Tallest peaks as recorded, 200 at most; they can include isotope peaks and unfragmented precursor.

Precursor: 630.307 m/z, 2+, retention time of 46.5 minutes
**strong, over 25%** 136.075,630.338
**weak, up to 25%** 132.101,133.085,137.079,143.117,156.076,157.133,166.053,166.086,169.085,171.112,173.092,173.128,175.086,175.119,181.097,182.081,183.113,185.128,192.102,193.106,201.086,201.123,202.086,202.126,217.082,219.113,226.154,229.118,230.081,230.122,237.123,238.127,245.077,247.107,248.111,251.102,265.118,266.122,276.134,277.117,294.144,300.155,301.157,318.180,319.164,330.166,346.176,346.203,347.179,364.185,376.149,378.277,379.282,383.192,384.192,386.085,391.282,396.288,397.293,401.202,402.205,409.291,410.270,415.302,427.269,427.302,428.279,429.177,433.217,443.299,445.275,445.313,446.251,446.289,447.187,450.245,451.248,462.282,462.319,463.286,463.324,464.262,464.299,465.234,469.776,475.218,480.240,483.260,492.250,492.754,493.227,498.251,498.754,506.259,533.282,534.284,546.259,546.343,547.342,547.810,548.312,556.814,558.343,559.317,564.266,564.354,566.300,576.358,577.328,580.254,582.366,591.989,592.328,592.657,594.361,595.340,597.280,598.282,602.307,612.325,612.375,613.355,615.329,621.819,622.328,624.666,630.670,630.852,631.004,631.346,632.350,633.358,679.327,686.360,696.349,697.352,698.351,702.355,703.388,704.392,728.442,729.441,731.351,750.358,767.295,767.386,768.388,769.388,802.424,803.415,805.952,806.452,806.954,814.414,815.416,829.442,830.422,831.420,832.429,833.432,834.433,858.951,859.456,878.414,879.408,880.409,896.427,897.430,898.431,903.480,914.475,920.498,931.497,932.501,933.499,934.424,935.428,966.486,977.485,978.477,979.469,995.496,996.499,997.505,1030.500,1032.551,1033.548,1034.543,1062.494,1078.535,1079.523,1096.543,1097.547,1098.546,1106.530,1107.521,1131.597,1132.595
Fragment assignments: 166.086: y1+ +F, 294.144: y2+ +Q, 450.245: y3+ +R, 597.280: y4+ +M(+15.99), 696.349: y5+ +V, 767.386: y6+ +A, 896.427: y7+ +E, 995.496: y8+ +V, 498.251: y8++, 1096.543: y9+ +T, 265.118: b2+ +YT, 364.185: b3+ +V, 493.227: b4+ +E, 564.266: b5+ +A, 276.134: y2-H2O+, 277.117: y2-NH3+, 433.217: y3-NH3+, 533.282: y4-CH4SO+, 580.254: y4-NH3+, 632.350: y5-CH4SO+, 679.327: y5-NH3+, 703.388: y6-CH4SO+, 750.358: y6-NH3+, 832.429: y7-CH4SO+, 878.414: y7-H2O+, 879.408: y7-NH3+, 931.497: y8-CH4SO+, 977.485: y8-H2O+, 978.477: y8-NH3+, 1032.551: y9-CH4SO+, 1078.535: y9-H2O+, 1079.523: y9-NH3+, 247.107: b2-H2O+, 346.176: b3-H2O+, 475.218: b4-H2O+, 546.259: b5-H2O+, 237.123: a2+, 465.234: a4+, 143.117: internal-AV-CO, 171.112: internal-AV, 173.092: internal-EA-CO, 173.128: internal-TV-CO, 183.113: internal-TV-H2O, 201.086: internal-EA, 201.123: internal-TV, 229.118: internal-VE, 300.155: internal-VEA, 330.166: internal-TVE, 401.202: internal-TVEA, 447.187: internal-EAVM(+15.99), 136.075: imm. Y, 137.079: imm. Y iso1, 202.126: internal-TV iso1, 230.122: internal-VE iso1, 238.127: a2+ iso1, 248.111: b2-H2O+ iso1, 266.122: b2+ iso1, 301.157: internal-VEA iso1, 347.179: b3-H2O+ iso1, 402.205: internal-TVEA iso1, 451.248: y3+ iso1, 534.284: y4-CH4SO+ iso1, 598.282: y4+ iso1, 633.358: y5-CH4SO+ iso1, 697.352: y5+ iso1, 698.351: y5+ iso2, 704.392: y6-CH4SO+ iso1, 768.388: y6+ iso1, 769.388: y6+ iso2, 833.432: y7-CH4SO+ iso1, 834.433: y7-CH4SO+ iso2, 880.409: y7-NH3+ iso1, 897.430: y7+ iso1, 898.431: y7+ iso2, 932.501: y8-CH4SO+ iso1, 933.499: y8-CH4SO+ iso2, 996.499: y8+ iso1, 997.505: y8+ iso2, 1033.548: y9-CH4SO+ iso1, 1034.543: y9-CH4SO+ iso2, 1097.547: y9+ iso1, 1098.546: y9+ iso2
ID: YTVEAVM(+15.99)RQF [0.99]
Modified residues: oxidation on M7
Chemical formula: C56H86N14O17S
Matched intensity: 57%
Backbone bonds with an ion: 9 of 9
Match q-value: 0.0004
Protein match: Ubiquitin-conjugating enzyme E2Q-like protein 1 (UBE2QL1, A1L167)
Order taken from the database: none

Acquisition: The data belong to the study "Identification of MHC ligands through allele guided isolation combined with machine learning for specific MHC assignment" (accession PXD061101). The sample material stems from Homo sapiens. Conditions of this sample: strain: LP-1; material: cell line MHC class I immunopeptides; extract: sequential acetonitrile elution (mix). Was there a digestion step? No, the peptides were measured without protease treatment. Spectra were acquired by HCD fragmentation; the instrument was Q Exactive.